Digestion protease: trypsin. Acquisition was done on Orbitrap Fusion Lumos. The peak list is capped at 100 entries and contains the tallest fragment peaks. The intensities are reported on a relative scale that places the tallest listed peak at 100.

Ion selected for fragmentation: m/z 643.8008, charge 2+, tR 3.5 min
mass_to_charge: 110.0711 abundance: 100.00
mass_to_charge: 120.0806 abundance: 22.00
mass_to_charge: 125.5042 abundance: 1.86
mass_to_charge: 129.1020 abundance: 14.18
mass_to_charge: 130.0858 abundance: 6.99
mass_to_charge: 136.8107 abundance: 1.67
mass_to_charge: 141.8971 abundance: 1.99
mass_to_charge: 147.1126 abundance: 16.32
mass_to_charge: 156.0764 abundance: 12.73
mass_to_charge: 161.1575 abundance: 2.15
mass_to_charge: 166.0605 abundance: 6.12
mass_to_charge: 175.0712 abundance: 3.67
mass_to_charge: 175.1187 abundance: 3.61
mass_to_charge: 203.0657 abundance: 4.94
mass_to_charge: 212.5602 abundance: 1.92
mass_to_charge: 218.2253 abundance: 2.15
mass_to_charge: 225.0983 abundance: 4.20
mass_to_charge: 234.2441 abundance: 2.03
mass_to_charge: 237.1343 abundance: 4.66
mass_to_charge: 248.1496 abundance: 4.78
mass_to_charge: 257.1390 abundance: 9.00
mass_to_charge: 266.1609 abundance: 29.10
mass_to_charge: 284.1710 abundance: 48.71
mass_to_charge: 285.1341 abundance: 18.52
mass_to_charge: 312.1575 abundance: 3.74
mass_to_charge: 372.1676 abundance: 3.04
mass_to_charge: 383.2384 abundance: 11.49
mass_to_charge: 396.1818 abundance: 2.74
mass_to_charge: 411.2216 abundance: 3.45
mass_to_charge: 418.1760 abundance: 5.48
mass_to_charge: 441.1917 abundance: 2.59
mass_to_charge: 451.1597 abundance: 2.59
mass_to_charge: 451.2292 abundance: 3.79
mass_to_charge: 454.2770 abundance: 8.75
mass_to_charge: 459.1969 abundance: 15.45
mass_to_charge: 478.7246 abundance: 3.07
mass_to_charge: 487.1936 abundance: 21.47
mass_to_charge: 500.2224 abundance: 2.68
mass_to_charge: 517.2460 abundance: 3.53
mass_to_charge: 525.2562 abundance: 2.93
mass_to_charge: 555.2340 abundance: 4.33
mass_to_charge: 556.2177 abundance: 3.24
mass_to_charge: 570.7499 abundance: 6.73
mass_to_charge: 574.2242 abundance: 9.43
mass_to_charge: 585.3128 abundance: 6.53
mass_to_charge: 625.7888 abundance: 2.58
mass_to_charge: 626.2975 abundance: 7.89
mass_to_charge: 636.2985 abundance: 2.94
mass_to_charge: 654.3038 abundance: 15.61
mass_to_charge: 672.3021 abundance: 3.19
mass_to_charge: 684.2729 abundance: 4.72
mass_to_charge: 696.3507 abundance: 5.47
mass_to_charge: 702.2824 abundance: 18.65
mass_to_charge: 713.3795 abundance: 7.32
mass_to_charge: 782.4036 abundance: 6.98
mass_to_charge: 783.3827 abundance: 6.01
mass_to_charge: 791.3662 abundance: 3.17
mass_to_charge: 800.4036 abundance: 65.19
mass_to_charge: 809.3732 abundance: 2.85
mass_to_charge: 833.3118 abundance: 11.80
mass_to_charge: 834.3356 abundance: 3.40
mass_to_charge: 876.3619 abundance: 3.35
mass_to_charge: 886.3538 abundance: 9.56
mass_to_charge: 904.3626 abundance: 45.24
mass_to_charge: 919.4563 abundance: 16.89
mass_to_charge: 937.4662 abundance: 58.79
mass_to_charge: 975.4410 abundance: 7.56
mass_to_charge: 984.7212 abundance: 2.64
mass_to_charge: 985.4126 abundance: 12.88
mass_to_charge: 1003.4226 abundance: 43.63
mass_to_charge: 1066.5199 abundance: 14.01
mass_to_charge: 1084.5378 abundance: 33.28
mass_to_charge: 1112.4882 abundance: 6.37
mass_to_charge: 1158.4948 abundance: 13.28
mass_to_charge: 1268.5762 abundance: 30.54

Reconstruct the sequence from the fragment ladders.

The precursor is at m/z 643.8008, its charge is 2+, and its neutral mass is 1285.587 Da.

With water plus a proton (19.018) as the starting point, the y ladder from the C-terminus reads:
y1 147.1126: +128.0948 = K
y2 284.1710: +137.0584 = H
y3 383.2384: +99.0674 = V
y4 454.2770: +71.0386 = A
y5 585.3128: +131.0358 = M
y6 713.3795: +128.0667 = Q
y7 800.4036: +87.0241 = S
y8 937.4662: +137.0626 = H
y9 1084.5378: +147.0716 = F
Gap between the last y ion and the whole peptide (MH+): 202.06 = a gap (could be D + S, in either order)

b series, reading in from the N-terminus, initial value a proton (1.007):
b2 203.0657: +202.0584 = a gap (could be A + M, or D + S, in either order)
b4 487.1936: +284.1279 = a gap (could be F + H, in either order)
b5 574.2242: +87.0306 = S
b6 702.2824: +128.0582 = Q
b7 833.3118: +131.0294 = M
b8 904.3626: +71.0508 = A
b9 1003.4226: +99.0600 = V
The whole peptide (MH+ - H2O) lies 265.16 above the last b ion, matching a gap (could be H + K, in either order)

Sequence with mass gaps: <gap 202.0584>FHSQMAVHK.

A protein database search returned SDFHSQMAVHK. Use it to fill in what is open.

202.0584 Da is SD, whose residues add up to 202.059.
The whole peptide comes to 1285.587 Da, against 1285.587 measured.

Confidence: 99%
Assignments:
147.1126 → y1
284.1710 → y2
383.2384 → y3
454.2770 → y4
585.3128 → y5
713.3795 → y6
800.4036 → y7
937.4662 → y8
1084.5378 → y9
203.0657 → b2
487.1936 → b4
574.2242 → b5
702.2824 → b6
833.3118 → b7
904.3626 → b8
1003.4226 → b9
570.7499 → b10^2
129.1020 → y1-18
130.0858 → y1-17
266.1609 → y2-18
696.3507 → y6-17
782.4036 → y7-18
783.3827 → y7-17
919.4563 → y8-18
1066.5199 → y9-18
556.2177 → b5-18
684.2729 → b6-18
886.3538 → b8-18
985.4126 → b9-18
175.0712 → a2
459.1969 → a4
876.3619 → a8
225.0983 → internal-HS
237.1343 → internal-VH
257.1390 → internal-FH-28
285.1341 → internal-FH
372.1676 → internal-FHS
418.1760 → internal-SQMA
500.2224 → internal-FHSQ
110.0711 → Imm-H
120.0806 → Imm-F